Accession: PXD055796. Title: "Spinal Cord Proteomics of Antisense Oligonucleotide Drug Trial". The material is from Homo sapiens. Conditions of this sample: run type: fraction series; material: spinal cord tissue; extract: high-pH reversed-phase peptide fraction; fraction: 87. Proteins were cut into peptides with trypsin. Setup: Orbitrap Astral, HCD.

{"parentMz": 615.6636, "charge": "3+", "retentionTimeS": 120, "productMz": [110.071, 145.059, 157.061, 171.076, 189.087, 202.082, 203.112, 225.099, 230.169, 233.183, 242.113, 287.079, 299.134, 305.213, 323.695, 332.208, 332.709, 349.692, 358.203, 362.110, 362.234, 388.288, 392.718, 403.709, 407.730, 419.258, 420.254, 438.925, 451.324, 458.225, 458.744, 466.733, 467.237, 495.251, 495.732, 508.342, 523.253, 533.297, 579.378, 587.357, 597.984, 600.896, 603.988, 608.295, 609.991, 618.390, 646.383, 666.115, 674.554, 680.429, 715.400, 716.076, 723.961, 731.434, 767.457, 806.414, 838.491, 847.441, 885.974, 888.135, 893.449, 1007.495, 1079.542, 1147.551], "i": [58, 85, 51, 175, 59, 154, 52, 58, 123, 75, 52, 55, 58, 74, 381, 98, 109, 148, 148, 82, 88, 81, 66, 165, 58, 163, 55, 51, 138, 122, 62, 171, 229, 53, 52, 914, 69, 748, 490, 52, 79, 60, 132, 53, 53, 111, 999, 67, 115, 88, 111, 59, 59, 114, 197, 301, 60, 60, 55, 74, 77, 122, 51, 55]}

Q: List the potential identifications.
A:
- [TMTpro]-GGNLC[Carbamidomethyl]SGGASTAGK[TMTpro]: 99%

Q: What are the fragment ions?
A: 145.059 [internal-SG], 171.076 [internal-ST-H2O], 189.087 [internal-ST], 202.082 [internal-SGG], 305.213 [whole tag], 332.208 [y(4)-NH3++], 362.110 [internal-C[Carbamidomethyl]SGG], 362.234 [b(1)], 419.258 [b(2)], 451.324 [y(1)], 495.251 [y(13)+++], 508.342 [y(2)], 533.297 [b(3)], 579.378 [y(3)], 609.991 [precursor-NH3+++], 618.390 [a(4)], 646.383 [b(4)], 680.429 [y(4)], 767.457 [y(5)], 806.414 [b(5)], 838.491 [y(6)], 893.449 [b(6)], 1007.495 [b(8)], 1147.551 [b(10)-H2O]